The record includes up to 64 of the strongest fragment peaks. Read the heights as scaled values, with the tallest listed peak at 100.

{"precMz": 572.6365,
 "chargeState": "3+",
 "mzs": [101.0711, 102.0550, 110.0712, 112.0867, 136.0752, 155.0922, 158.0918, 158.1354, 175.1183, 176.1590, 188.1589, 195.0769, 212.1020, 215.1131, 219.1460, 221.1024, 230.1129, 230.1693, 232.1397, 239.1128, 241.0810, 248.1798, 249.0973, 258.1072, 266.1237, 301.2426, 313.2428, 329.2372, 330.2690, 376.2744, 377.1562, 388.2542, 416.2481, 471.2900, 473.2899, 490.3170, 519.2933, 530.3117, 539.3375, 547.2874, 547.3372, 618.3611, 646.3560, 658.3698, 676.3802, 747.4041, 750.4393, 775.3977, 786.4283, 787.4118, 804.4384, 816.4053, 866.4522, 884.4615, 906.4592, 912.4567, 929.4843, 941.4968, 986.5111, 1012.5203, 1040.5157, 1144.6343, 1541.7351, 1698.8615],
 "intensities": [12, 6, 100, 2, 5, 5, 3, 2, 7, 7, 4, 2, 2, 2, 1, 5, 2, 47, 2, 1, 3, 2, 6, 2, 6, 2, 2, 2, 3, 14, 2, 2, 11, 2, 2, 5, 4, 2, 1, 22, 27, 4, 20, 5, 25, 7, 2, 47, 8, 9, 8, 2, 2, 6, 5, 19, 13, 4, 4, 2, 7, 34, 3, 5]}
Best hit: [TMT6plex]-WMVEHQEGNK[TMT6plex]
Confidence: very strong
Modifications: a TMT 6/10/11-plex tag on the N-terminus and a TMT 6/10/11-plex tag on K10
Chemical formula: C70[13C]8H120N18[15N]2O21S
Precursor mass error: +0.6 ppm
Explained intensity: 75%
Bonds covered: 9 of 9
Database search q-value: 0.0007
From protein: Adenylyl cyclase-associated protein (NEMVEDRAFT_v1g161560, A7RQH5)
Residues: 318-327
Order not fixed by the main ion series: none
Assigned peaks: y1 = 376.27, y2 = 490.32, y3 = 547.34, y4 = 676.38, y5 = 804.44, y6 = 941.50, b1 = 416.25, b2 = 547.29, b3 = 646.36, b4 = 775.40, b5 = 912.46, b6 = 1040.52, y2-NH3 = 473.29, y3-NH3 = 530.31, y4-H2O = 658.37, y5-H2O = 786.43, y5-NH3 = 787.41, a1 = 388.25, a2 = 519.29, a3 = 618.36, a4 = 747.40, a5 = 884.46, a6 = 1012.52, int QE-CO = 230.11, int QE = 258.11, int HQ = 266.12, imm. Q = 101.07, imm. E = 102.06, imm. H = 110.07, whole tag = 230.17

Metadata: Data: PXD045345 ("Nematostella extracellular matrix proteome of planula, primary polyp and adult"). The sample was prepared from Nematostella vectensis. Proteins were digested with trypsin. Acquisition instrument: Q Exactive.